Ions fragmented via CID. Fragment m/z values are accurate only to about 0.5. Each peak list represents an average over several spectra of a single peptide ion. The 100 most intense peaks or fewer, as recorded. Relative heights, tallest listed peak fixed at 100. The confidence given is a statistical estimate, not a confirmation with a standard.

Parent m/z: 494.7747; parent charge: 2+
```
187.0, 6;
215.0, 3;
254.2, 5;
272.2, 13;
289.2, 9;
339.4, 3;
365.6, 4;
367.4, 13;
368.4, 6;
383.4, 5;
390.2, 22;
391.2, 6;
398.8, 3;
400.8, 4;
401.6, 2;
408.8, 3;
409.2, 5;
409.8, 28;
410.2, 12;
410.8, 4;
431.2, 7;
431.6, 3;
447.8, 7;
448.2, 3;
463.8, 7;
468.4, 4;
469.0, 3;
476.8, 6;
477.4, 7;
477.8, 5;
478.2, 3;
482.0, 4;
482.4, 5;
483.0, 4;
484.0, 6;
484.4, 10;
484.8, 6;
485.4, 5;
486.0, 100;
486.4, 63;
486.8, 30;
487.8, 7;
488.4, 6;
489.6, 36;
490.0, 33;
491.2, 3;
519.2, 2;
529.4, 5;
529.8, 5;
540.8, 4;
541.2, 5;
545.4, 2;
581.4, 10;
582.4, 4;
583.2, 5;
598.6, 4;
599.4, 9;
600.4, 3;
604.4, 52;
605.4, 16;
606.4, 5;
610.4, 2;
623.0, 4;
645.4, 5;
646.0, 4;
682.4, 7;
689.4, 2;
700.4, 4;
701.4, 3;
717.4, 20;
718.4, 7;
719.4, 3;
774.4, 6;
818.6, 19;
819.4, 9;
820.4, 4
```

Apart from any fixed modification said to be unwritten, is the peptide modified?
No modifications to list.

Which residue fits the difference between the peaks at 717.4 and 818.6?
Measured gap 101.2 versus residue mass 101.0: a match to threonine (T).

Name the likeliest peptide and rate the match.
1. GITIDVTNR - confident, 99%

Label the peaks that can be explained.
precursor-H2O²⁺ (486.0) | y5 (604.4) | y7²⁺ (409.8) | y3 (390.2) | y6 (717.4) | y7 (818.6) | y5 13C (605.4) | b4-H2O (367.4) | b3 (272.2) | b6-H2O (581.4) | y7 13C (819.4) | y2 (289.2) | b6 (599.4) | y6 13C (718.4) | b7-H2O (682.4) | y3 13C (391.2) | b5-H2O (482.4) | b3-H2O (254.2) | b6-H2O 13C (582.4) | b6 13C (600.4)

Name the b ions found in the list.
b3 and b6.

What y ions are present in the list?
y2, y3, y5, y6 and y7.